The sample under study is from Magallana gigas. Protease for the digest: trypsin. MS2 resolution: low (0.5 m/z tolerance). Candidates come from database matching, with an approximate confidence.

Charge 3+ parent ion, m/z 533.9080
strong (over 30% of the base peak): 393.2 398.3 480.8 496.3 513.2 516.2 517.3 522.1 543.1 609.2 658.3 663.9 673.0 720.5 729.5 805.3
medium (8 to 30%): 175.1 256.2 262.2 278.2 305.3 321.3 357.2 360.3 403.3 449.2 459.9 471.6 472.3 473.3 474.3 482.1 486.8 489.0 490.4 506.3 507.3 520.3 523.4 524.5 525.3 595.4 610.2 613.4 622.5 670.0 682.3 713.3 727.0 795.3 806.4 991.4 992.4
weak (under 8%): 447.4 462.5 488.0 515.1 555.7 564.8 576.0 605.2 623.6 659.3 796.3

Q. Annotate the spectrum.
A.
y1 +R 175.1
y2 +S 262.2
y3 +M 393.2
y4 +E 522.1
y5 +S 609.2
y5^2 305.3
y6 +W 795.3
y6^2 398.3
y7^2 +F 471.6
y9^2 +AD 564.8
y10^2 +D 622.5
y11^2 +T 673.0
y12^2 +I 729.5
b3 +AAI 256.2
b4 +T 357.2
b6 +DA 543.1
b7 +D 658.3
b8 +F 805.3
b8^2 403.3
b9 +W 991.4
b9^2 496.3
b12^2 +SEM 670.0
b13^2 +S 713.3
y8-H2O^2 520.3
y9-H2O^2 555.7
b6-H2O 525.3
b11-H2O^2 595.4
y5 isotope 610.2
b7 isotope 659.3
y6 isotope 796.3
b8 isotope 806.4
b9 isotope 992.4

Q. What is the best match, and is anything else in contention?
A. AAITDADFWSEMSR
ID confidence: 0.99

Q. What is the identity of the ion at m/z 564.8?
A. You are looking at y9^2 at m/z 564.8, which corresponds to the last 9 residues (ADFWSEMSR), charge 2+.